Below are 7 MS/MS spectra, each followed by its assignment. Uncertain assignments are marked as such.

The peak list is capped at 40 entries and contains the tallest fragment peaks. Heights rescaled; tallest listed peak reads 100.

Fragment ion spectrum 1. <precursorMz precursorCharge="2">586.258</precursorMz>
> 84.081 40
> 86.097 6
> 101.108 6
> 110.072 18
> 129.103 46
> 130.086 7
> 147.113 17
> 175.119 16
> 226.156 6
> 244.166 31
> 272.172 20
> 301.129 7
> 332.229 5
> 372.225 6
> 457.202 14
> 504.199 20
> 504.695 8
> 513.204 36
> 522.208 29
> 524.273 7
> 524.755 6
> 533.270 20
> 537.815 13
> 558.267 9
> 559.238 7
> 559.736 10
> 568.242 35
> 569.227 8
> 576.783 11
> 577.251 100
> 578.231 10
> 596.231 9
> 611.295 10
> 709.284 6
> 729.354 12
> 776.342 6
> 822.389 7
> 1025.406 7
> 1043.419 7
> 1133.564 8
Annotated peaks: y1 (147.113), y3 (332.229), y8 (1043.419), y8 2+ (522.208), b4 (558.267), b8 (1025.406), b8 2+ (513.204), y1-H2O (129.103), y1-NH3 (130.086), y5-H2O (596.231), b8-H2O 2+ (504.199), b8-NH3 2+ (504.695), a1 (101.108), p-H2O 2+ (577.251), K-NH3 immonium (84.081)
Match: KWQDEDGKK with a calcium ion in place of two protons (+37.947 Da); the site is not settled
Certainty: probable

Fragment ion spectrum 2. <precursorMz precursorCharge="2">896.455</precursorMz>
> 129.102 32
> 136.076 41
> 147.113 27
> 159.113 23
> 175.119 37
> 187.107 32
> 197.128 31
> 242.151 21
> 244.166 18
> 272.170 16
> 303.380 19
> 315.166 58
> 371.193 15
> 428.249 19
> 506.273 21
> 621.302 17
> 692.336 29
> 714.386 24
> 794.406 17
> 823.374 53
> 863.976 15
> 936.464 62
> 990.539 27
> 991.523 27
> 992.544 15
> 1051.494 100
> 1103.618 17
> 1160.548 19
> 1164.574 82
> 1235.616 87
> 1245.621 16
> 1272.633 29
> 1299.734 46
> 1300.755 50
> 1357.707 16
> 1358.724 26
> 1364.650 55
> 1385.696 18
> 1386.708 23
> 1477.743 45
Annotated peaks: y1 (175.119), y4 (506.273), y5 (621.302), y6 (692.336), y7 (823.374), y8 (936.464), y9 (1051.494), y10 (1164.574), y11 (1235.616), y12 (1364.650), y13 (1477.743), b2 (187.107), b3 (315.166), b4 (428.249), y14-H2O 2+ (794.406), a2 (159.113), internal-QL (242.151), internal-QLE (371.193)
Match: SVQLEALDIMADMLSR
Certainty: secure
Theoretical neutral mass: 1790.8907 Da
Explained intensity: 58%

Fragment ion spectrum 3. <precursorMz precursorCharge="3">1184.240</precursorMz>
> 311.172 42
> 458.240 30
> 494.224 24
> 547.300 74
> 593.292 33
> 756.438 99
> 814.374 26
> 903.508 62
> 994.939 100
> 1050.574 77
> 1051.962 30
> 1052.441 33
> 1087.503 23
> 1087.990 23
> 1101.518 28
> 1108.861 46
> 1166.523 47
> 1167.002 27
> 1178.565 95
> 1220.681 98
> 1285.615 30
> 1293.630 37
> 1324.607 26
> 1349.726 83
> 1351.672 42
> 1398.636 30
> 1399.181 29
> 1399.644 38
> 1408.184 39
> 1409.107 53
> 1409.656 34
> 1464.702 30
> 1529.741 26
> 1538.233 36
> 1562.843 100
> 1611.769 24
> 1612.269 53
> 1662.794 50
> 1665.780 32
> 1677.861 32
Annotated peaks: y7 (756.438), y8 (903.508), y9 (1050.574), y11 (1220.681), y12 (1349.726), y14 (1562.843), y15 (1677.861), y23 2+ (1293.630), y26 2+ (1464.702), y27 2+ (1538.233), y28 2+ (1611.769), y25-NH3 2+ (1399.644), b3-H2O (311.172), b4-H2O (458.240), p-NH3 3+ (1178.565), y28 2+ iso1 (1612.269)
Match: NLTFFINDEQQGPIAFDNVEGLFFPAVSLNR, carrying a potassium ion in place of a proton (+37.956 Da) at an undetermined site
Certainty: uncertain

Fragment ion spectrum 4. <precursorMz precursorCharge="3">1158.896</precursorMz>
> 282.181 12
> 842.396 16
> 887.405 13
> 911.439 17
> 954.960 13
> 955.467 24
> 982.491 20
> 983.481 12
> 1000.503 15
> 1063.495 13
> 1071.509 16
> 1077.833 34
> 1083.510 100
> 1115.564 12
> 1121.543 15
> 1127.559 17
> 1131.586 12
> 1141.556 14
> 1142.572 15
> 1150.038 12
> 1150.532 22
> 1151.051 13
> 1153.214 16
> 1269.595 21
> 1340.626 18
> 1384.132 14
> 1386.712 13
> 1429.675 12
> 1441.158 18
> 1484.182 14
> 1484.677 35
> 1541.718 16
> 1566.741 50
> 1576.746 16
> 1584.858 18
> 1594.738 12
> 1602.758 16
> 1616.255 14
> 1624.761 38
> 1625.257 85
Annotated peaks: y8 (911.439), y9 (982.491), y10 (1083.510), y11 (1269.595), y12 (1340.626), y14 (1566.741), y25 2+ (1484.182), y28 2+ (1624.761), y28-NH3 2+ (1616.255), p-NH3 3+ (1153.214), internal-IPA (282.181), y25 2+ iso1 (1484.677), y28 2+ iso1 (1625.257)
Match: IIPALSNWEQILYVTEPEAWTAAAMYQATR with a calcium ion in place of two protons (+37.947 Da) (unlocalised)
Certainty: uncertain

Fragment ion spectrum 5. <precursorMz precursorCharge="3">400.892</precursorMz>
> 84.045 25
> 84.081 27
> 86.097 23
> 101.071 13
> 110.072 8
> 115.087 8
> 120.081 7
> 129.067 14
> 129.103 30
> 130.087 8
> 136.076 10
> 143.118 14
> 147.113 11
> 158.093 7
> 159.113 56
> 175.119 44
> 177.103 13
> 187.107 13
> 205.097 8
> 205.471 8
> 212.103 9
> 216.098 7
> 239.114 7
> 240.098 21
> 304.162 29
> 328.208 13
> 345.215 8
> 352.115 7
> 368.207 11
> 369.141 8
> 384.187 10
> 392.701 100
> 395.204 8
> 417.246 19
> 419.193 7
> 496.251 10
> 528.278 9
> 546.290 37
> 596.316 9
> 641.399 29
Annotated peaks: y1 (175.119), y2 (304.162), y3 (417.246), y4 (546.290), y1-NH3 (158.093), y4-H2O (528.278), b2-H2O (239.114), b2-NH3 (240.098), a1 (101.071), E-H2O immonium (84.045), L/I immonium (86.097)
Match: QQRLQEIER selected as M+1
Certainty: probable
Theoretical neutral mass: 1198.6418 Da
Explained intensity: 33%

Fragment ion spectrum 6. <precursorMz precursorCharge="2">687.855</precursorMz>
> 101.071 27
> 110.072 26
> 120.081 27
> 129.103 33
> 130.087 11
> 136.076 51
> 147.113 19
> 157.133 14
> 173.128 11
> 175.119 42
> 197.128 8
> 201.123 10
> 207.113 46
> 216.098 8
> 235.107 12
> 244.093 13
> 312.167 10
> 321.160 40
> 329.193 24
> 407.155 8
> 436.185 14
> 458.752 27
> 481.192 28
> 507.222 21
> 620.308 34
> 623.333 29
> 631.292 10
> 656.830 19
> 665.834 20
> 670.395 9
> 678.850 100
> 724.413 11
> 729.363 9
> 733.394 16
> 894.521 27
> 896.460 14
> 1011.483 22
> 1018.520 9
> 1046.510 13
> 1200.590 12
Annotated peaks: none
Match: unidentified

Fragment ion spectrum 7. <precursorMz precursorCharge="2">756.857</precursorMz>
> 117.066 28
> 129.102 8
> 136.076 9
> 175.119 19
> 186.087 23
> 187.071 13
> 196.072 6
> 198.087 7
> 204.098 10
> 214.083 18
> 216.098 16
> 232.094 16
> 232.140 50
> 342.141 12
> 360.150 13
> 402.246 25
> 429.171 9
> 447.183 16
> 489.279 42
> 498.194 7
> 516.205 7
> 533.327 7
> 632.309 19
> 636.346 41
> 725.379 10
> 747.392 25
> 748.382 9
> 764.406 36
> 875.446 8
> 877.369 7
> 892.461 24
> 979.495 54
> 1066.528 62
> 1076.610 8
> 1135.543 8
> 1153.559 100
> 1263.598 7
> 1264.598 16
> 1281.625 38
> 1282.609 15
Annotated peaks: y1 (175.119), y2 (232.140), y4 (402.246), y5 (489.279), y6 (636.346), y7 (764.406), y8 (892.461), y9 (979.495), y10 (1066.528), y11 (1153.559), y12 (1281.625), b2 (232.094), b3 (360.150), b4 (447.183), b8 (877.369), y8-NH3 (875.446), y11-H2O (1135.543), y12-H2O (1263.598), y12-NH3 (1264.598), y12-H2O 2+ (632.309), b2-H2O (214.083), b3-H2O (342.141), b4-H2O (429.171), b5-H2O (516.205), a1 (117.066), a2 (204.098), internal-SQ-H2O (198.087), internal-SQ (216.098)
Match: (cam)-SSQSSSQQFSGIGR
Certainty: favoured

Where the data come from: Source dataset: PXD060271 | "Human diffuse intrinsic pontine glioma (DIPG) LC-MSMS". Sample from Homo sapiens. Enzymatic digestion was performed using trypsin. MS instrument: Q Exactive HF | fragmentation: HCD.